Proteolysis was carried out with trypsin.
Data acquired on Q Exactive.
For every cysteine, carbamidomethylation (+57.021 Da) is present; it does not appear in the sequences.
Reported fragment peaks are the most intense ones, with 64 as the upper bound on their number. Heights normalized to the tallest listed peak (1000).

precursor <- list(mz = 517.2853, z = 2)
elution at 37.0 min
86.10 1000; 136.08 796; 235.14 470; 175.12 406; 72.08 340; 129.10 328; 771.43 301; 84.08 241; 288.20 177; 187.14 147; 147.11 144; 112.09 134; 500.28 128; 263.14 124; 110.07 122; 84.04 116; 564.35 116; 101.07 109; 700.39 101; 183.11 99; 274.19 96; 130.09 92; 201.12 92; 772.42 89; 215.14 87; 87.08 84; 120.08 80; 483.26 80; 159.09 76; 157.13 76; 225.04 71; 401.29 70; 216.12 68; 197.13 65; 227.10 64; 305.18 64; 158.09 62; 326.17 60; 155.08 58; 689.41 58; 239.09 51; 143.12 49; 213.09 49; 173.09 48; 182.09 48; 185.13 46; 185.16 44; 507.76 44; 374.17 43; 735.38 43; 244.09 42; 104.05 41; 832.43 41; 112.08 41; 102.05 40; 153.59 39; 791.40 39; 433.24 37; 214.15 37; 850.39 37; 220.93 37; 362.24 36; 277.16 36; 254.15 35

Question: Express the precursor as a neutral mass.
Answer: Multiplying (m/z − 1.00728) by 2 gives a neutral mass of 1032.556 Da.

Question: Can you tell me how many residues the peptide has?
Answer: Length: 9 residues.

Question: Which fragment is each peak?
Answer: 175.12 y1+, 274.19 y2+, 500.28 y4+, 700.39 y6+, 771.43 y7+, 263.14 b2+, 158.09 y1-NH3+, 483.26 y4-NH3+, 235.14 a2+, 326.17 internal VPE, 72.08 imm V, 84.04 imm E-H2O, 102.05 imm E, 112.09 imm R-NH3, 136.08 imm Y

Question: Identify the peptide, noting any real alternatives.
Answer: YVATVPEVR, probability 0.99

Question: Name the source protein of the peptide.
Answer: RND-type efflux transporter, transmembrane pump (NITMOv2_3976, A0A0K2GHC6), residues 611 to 619.